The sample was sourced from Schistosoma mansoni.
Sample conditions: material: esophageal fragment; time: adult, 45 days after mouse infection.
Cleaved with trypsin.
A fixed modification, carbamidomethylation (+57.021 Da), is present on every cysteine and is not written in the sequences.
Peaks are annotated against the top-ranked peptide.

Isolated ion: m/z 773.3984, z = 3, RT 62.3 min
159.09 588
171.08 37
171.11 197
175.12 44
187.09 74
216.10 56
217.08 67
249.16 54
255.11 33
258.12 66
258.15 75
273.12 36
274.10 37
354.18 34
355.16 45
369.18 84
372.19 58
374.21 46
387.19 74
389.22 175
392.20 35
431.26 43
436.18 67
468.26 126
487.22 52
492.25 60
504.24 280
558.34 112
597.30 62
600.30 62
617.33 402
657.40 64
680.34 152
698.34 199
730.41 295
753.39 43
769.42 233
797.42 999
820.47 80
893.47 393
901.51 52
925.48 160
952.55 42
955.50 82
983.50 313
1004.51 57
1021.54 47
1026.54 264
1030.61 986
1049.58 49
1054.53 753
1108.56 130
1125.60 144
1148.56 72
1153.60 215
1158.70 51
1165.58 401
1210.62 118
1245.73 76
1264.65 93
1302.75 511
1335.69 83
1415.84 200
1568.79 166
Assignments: y3 (389.22) | y4 (504.24) | y5 (617.33) | y6 (730.41) | y7 (893.47) | y8 (1021.54) | y9 (1108.56) | y10 (1165.58) | y11 (1264.65) | y12 (1335.69) | b4 (468.26) | b5 (597.30) | b6 (698.34) | b7 (797.42) | b8 (983.50) | b8^2 (492.25) | b9 (1054.53) | b10 (1153.60) | b11 (1210.62) | y2-NH3 (258.15) | y3-NH3 (372.19) | y4-NH3 (487.22) | y5-NH3 (600.30) | y8-NH3 (1004.51) | y10-NH3 (1148.56) | b6-H2O (680.34) | a7 (769.42) | a8 (955.50) | a9 (1026.54) | a10 (1125.60) | int AV (171.11) | int SQ (216.10) | int GSQ-H2O (255.11) | int WA (258.12) | int GSQ (273.12) | int GSQY (436.18) | immonium W (159.09)
Assignment: RVPDETVWAVGSQYILDNQK
Match probability: 0.99
Modified residues: none; Chemical formula: C103H160N28O33; Theoretical neutral mass: 2317.1703 Da; Error: +1.3 ppm; Share of listed intensity explained: 69%; Cleavages seen: 14 of 19; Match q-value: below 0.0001; Precursor neutral mass: 2317.173 Da